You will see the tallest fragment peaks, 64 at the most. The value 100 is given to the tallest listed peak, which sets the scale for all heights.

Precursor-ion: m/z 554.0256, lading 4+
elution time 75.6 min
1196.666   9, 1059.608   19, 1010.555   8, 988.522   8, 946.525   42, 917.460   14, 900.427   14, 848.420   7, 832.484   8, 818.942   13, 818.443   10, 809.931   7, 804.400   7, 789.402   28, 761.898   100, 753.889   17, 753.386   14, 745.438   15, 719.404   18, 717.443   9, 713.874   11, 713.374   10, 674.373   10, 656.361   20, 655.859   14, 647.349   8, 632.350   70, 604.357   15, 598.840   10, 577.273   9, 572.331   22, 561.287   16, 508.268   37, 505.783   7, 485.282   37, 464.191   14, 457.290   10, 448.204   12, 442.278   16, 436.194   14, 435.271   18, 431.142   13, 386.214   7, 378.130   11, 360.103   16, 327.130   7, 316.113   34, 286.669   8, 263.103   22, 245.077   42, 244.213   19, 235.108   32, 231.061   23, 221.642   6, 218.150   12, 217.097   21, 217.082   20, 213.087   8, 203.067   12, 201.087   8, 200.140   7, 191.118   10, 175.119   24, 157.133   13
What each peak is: 175.119 y1 +R, 435.271 y3 +FI, 572.331 y4 +H, 286.669 y4 2+, 719.404 y5 +F, 832.484 y6 +L, 946.525 y7 +N, 1059.608 y8 +I, 1196.666 y9 +H, 598.840 y9 2+, 655.859 y10 2+ +N, 713.374 y11 2+ +D, 761.898 y12 2+ +P, 508.268 y12 3+, 818.443 y13 2+ +L, 263.103 b2 +FD, 378.130 b3 +D, 647.349 y10-NH3 2+, 753.386 y12-NH3 2+, 809.931 y13-NH3 2+, 235.108 a2, 316.113 int. DEA, 327.130 int. PDN, 360.103 int. DDE, 431.142 int. DDEA, 464.191 int. PDNH, 577.273 int. PDNHI, 656.361 y10 2+ iso1, 713.874 y11 2+ iso1, 753.889 y12-NH3 2+ iso1, 818.942 y13 2+ iso1
Putative peptide: FDDEALPDNHINLFHFIR
Confidence: 99%
Modified residues: none | Molecular formula: C102H145N27O29 | Precursor error: +1.4 ppm | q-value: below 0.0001 | Observed mass: 2212.073 Da | Stretches of unproven order: F1-D2, E4-A5, F16-I17
Probable co-eluting peptide: RGTAVFLQDILDDAK, charge 3, m/z 554.63; its peaks: 218.150 y2, 386.214 b4, 448.204 y4, 485.282 b5, 561.287 y5, 632.350 b6, 674.373 y6, 745.438 b7, 789.402 y7, 917.460 y8, 988.522 b9

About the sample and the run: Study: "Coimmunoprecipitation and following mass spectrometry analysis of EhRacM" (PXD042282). The origin of the sample is Entamoeba histolytica HM-1:IMSS. Sample conditions: strain: HM-1:IMSS; material: trophozoites; genotype: empty vector (pEhEx-HA mock); treatment: DSP crosslinking; medium: BIS medium; extract: anti-HA co-immunoprecipitation eluate. The enzyme used for digestion was trypsin. The instrument in this experiment was Orbitrap Fusion Lumos.